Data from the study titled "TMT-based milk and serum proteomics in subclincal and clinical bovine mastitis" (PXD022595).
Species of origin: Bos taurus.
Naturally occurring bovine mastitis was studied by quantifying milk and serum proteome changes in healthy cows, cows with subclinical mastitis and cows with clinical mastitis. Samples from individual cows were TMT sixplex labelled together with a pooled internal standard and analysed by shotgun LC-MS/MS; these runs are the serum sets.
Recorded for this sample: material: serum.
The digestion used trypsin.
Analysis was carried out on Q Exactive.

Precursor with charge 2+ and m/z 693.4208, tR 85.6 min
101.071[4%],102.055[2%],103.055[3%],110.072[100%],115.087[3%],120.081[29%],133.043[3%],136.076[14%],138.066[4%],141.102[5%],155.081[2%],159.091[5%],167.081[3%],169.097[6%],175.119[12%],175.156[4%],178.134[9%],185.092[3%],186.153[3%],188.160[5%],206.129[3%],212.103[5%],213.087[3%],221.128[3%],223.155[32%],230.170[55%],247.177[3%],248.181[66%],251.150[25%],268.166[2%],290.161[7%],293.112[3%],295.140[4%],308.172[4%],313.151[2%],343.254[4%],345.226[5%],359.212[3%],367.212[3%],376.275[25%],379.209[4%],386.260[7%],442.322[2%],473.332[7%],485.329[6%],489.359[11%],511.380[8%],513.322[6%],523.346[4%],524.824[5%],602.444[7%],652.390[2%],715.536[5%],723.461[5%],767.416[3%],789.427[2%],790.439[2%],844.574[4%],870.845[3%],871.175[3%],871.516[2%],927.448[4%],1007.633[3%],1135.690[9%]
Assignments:
immonium E 102.055
immonium H 110.072
immonium Y 136.076
a2 223.155
tag ion 230.170
b2 251.150
b3-18 290.161
int(YE) 293.112
b3 308.172
y1 376.275
b4 379.209
y2 489.359
y3 602.444
y5 844.574
y6 1007.633
y8 1135.690
Proposed peptide: HLGAYELLLK[TMT6plex]
Probability: 99%
Competing matches: none
Formula: C63[13C]4H109N14[15N]O16 | Theoretical neutral mass: 1384.8281 Da | Intensity explained: 52% | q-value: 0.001 | From protein: Inter-alpha-trypsin inhibitor heavy chain H4 (ITIH4, Q3T052) | Position in protein: 154-163